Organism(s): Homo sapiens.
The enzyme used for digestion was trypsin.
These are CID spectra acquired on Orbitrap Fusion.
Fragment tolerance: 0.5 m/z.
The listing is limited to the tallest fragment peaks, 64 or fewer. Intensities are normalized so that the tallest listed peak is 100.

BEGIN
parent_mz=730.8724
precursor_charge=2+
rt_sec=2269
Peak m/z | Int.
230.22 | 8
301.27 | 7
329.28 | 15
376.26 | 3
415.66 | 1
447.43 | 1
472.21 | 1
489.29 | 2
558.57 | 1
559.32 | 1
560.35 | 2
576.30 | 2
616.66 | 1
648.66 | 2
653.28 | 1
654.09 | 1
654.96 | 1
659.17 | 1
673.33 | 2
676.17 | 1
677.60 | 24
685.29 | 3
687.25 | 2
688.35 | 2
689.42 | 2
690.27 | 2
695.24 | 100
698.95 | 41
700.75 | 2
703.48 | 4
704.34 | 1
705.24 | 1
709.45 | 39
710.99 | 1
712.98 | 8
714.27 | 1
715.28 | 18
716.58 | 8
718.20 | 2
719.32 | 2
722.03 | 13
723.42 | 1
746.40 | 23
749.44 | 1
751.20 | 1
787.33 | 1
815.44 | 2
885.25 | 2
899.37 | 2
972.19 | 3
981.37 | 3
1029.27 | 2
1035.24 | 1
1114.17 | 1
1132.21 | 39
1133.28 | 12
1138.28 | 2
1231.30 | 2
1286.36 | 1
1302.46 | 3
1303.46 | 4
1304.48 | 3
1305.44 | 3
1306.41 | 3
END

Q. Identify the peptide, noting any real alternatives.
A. (+229.16)-VPSSDGLSGPC(+57.02)R (prob. 99%)

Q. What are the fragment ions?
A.
- y11, 1132.21
- y7, 746.40
- b5, 715.28
- b1, 329.28
- p-H2O++, 722.03
- y11 M+1, 1133.28
- a1, 301.27
- b8, 972.19
- b7, 885.25
- y4, 489.29
- y6, 689.42

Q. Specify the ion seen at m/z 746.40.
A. The annotation at m/z 746.40 is y7, which stands for the last 7 residues (GLSGPCR), charge 1+.

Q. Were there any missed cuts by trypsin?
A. Zero missed sites.

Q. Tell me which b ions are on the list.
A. b1, b5, b7 and b8.